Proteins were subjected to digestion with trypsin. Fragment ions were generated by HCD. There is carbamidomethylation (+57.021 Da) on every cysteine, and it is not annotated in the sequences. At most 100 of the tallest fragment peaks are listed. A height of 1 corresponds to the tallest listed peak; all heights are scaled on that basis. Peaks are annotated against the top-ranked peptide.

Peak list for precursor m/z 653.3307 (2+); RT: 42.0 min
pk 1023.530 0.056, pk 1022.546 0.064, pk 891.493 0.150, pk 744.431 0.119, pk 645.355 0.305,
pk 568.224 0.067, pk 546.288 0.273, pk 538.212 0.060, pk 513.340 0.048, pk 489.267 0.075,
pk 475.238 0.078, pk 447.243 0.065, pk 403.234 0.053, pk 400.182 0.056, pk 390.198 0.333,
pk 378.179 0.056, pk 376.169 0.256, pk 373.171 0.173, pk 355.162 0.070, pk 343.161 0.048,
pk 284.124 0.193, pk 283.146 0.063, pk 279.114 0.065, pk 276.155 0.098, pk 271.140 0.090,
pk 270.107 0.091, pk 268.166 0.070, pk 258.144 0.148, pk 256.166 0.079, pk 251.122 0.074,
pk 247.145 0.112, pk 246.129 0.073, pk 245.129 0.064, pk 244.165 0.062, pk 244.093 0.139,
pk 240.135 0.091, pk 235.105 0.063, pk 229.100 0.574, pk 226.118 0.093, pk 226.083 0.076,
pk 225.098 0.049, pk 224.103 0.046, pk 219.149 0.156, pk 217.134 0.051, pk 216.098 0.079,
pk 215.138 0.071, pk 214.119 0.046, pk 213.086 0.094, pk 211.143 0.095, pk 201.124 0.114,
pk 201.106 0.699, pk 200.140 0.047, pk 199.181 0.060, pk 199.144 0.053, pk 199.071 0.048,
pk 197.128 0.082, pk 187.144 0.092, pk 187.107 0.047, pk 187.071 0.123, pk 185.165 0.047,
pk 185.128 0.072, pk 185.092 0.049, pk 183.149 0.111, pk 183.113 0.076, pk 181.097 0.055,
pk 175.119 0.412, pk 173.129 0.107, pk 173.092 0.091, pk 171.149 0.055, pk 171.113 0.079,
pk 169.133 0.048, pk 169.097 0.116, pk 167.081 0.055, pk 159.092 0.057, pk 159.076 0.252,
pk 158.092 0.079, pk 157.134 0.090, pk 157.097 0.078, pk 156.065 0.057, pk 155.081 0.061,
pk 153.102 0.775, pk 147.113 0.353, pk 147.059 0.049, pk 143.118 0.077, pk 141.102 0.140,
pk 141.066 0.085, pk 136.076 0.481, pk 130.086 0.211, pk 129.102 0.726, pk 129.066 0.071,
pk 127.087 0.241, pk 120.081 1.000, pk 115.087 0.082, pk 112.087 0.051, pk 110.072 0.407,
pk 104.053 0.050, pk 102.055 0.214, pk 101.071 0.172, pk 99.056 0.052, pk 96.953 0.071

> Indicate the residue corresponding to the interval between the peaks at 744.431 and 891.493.
Measured gap 147.062 versus residue mass 147.068: a match to phenylalanine (F).

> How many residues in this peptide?
12 residues long.

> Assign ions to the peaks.
147.113 [y1 +K]; 276.155 [y2 +E]; 390.198 [y3 +N]; 489.267 [y4 +V]; 546.288 [y5 +G]; 645.355 [y6 +V]; 744.431 [y7 +V]; 891.493 [y8 +F]; 187.071 [b2 +DA]; 284.124 [b3 +P]; 129.102 [y1-H2O]; 130.086 [y1-NH3]; 258.144 [y2-H2O]; 373.171 [y3-NH3]; 159.076 [a2]; 256.166 [internal-VVG]; 271.140 [internal-GVN]; 343.161 [internal-VNE]; 376.169 [internal-PMF]; 400.182 [internal-GVNE]; 403.234 [internal-FVVG]; 475.238 [internal-PMFV]; 102.055 [immonium E]; 104.053 [immonium M]; 120.081 [immonium F]

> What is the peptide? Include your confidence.
DAPMFVVGVNEK (99%)

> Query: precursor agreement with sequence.
The theoretical m/z is 653.3290, which gives an error of +2.6 ppm.

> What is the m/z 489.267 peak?
m/z 489.267 is identified as y4, representing the last 4 residues (VNEK), charge 1+.

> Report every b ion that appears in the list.
b2 and b3.

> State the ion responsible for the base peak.
The ion at m/z 120.081 is immonium F, corresponding to the immonium ion of phenylalanine.